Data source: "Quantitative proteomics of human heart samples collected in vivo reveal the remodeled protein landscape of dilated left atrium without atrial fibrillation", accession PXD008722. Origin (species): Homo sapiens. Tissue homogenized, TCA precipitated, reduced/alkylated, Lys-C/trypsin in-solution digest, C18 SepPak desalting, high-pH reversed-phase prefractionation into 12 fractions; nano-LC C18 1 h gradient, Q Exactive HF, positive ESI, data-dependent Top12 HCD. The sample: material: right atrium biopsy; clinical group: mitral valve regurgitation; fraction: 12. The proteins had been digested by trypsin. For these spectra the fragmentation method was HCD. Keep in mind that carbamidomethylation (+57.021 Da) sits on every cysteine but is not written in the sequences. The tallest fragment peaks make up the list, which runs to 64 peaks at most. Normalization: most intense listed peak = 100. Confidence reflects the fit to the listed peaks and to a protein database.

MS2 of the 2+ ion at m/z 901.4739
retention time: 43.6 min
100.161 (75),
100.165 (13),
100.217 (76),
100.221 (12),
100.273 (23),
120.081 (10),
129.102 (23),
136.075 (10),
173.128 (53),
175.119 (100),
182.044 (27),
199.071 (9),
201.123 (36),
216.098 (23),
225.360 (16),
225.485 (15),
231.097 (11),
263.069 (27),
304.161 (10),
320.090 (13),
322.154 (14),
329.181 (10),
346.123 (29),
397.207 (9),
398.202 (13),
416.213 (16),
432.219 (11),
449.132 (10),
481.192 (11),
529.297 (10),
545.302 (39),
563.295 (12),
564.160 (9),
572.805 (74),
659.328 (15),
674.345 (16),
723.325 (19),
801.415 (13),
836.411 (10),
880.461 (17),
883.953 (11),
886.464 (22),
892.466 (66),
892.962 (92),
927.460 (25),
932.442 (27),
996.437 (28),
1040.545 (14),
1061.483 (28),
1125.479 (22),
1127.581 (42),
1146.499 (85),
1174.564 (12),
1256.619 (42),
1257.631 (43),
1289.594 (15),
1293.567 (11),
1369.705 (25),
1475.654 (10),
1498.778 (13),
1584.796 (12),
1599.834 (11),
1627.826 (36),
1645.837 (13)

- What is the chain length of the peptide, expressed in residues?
  Peptide length = 15 residues.

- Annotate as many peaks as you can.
  y1 (175.12) | y2 (304.16) | y3 (432.22) | y4 (545.30) | y5 (674.35) | y9^2 (572.81) | y13^2 (801.42) | b2 (201.12) | b4 (416.21) | b5 (529.30) | b11 (1257.63) | b13 (1498.78) | b14 (1627.83) | y7-NH3 (927.46) | y8-NH3 (1040.55) | y9-NH3 (1127.58) | y10-NH3 (1256.62) | y11-NH3 (1369.71) | y13-NH3 (1584.80) | b4-H2O (398.20) | a2 (173.13) | a14 (1599.83) | parent-H2O^2 (892.47) | parent-NH3^2 (892.96) | internal SQ (216.10) | internal ISQ (329.18)

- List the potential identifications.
    SISQLESLNRELQER, probability 99%

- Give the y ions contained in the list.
  y1, y2, y3, y4, y5, y9 and y13.

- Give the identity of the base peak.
  At m/z 175.119: y1, corresponding to the last residue (R), charge 1+.